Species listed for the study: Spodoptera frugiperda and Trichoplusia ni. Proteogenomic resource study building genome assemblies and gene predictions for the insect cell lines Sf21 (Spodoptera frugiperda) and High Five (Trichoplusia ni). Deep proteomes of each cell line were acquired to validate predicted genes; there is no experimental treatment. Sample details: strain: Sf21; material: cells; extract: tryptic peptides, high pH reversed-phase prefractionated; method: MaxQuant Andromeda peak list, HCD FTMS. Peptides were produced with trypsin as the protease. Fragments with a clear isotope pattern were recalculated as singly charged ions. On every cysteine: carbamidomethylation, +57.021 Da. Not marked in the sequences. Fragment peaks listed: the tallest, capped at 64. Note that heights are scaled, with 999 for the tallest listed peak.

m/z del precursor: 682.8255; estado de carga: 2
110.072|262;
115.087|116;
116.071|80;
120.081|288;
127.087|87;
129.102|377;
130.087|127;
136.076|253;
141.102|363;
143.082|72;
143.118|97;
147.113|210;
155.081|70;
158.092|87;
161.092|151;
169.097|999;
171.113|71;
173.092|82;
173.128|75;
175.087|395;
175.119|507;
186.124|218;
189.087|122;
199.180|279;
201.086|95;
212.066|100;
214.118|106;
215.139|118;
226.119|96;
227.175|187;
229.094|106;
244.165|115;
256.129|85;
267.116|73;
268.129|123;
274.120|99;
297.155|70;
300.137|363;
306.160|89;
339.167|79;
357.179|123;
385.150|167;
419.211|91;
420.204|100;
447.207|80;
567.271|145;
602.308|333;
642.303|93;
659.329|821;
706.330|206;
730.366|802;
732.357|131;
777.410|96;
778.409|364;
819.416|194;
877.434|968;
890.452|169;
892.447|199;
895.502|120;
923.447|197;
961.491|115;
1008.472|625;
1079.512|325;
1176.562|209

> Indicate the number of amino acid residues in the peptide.
A total of 13 residues.

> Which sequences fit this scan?
TSPAMFAGPAQMR
Confidence in the match: very strong
Next best: nothing close

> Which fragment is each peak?
120.081: imm. F
127.087: internal GP-CO
141.102: internal PA-CO
155.081: internal GP
158.092: y1-NH3
161.092: a2
169.097: internal PA
175.119: y1
189.087: b2
226.119: internal AGP
256.129: internal SPA
268.129: b3-H2O
297.155: internal PAQ
300.137: internal PAM
306.160: y2
339.167: b4-H2O
357.179: b4
447.207: internal PAMF
602.308: y5
642.303: y6-NH3
659.329: y6
706.330: b7
730.366: y7
877.434: y8
1008.472: y9
1079.512: y10
1176.562: y11

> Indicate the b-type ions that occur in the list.
b2, b4 and b7.

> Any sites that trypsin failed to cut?
Missed cleavages: none.